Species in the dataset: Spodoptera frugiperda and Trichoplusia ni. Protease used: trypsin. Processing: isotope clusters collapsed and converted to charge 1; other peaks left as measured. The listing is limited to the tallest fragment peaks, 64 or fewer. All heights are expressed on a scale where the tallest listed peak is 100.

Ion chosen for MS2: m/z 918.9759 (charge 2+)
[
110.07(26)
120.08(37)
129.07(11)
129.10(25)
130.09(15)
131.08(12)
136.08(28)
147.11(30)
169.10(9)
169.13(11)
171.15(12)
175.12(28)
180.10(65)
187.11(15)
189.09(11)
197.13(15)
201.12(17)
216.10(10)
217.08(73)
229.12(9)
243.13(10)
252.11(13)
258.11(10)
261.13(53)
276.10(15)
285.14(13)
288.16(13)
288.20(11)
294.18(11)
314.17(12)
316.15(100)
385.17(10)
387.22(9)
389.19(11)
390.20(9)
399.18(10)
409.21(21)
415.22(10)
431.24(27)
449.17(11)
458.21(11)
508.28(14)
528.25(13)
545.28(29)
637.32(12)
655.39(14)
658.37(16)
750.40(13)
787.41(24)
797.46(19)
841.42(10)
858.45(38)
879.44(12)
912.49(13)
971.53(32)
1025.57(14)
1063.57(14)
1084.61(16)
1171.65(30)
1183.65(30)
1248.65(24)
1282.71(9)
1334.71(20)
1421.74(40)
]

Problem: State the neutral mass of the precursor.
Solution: The expression (m/z − 1.00728) × 2 evaluates to 1835.937 Da.

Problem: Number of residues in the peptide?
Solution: 16 residues in total.

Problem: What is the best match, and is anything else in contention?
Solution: IM(+15.99)QSLGQALEIEVFDK
Reliability: 0.99
Not ruled out: nothing close

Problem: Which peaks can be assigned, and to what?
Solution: 147.11: y1+, 409.21: y3+, 508.28: y4+, 637.32: y5+, 750.40: y6+, 879.44: y7+, 1063.57: y9+, 1248.65: y11+, 261.13: b2+, 389.19: b3+, 129.10: y1-H2O+, 130.09: y1-NH3+, 197.13: b2-CH4SO+, 458.21: b4-H2O+, 314.17: internal ALE, 120.08: imm F
Likely also present: TDVVSYSLLAEINHFK [z=2] - 217.08: b2+, 294.18: y2+, 316.15: b3+, 415.22: b4+, 431.24: y3+, 545.28: y4+, 658.37: y5+, 787.41: y6+, 858.45: y7+, 971.53: y8+, 1084.61: y9+, 1171.65: y10+, 1334.71: y11+, 1421.74: y12+